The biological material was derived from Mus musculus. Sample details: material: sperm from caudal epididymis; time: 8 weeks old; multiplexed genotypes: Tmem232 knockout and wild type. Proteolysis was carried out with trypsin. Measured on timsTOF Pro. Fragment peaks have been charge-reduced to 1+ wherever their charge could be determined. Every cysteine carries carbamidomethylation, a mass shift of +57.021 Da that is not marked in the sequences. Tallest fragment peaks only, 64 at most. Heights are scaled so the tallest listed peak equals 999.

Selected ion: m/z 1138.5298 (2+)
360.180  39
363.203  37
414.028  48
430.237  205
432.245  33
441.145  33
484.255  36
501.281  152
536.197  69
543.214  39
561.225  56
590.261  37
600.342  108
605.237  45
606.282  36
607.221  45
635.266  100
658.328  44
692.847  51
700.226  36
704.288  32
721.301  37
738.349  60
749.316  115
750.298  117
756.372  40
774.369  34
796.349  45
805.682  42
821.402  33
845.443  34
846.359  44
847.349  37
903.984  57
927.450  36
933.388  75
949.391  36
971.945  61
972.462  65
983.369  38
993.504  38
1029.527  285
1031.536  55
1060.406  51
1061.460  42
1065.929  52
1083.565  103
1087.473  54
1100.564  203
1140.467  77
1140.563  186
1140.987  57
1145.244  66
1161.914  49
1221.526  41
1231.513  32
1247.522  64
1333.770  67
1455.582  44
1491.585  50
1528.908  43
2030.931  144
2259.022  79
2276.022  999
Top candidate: VFSGEDNPSQDAPSASSVAPASR, confident
Mods: none
Error: +4.3 ppm
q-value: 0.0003
Source protein: Equilibrative nucleoside transporter 3 (Slc29a3, Q99P65)
Organism: Mus musculus
Measured neutral mass: 2275.045 Da
Interpreted peaks: 430.24: y4 | 484.26: y5-NH3 | 501.28: y5 | 600.34: y6 | 635.27: b6 | 749.32: b7 | 821.40: y17 2+ | 845.44: y9 | 846.36: b8 | 933.39: b9 | 971.95: y20 2+ | 1029.53: y11 | 1061.46: b10 | 1100.56: y12 | 1247.52: b12 | 2276.02: p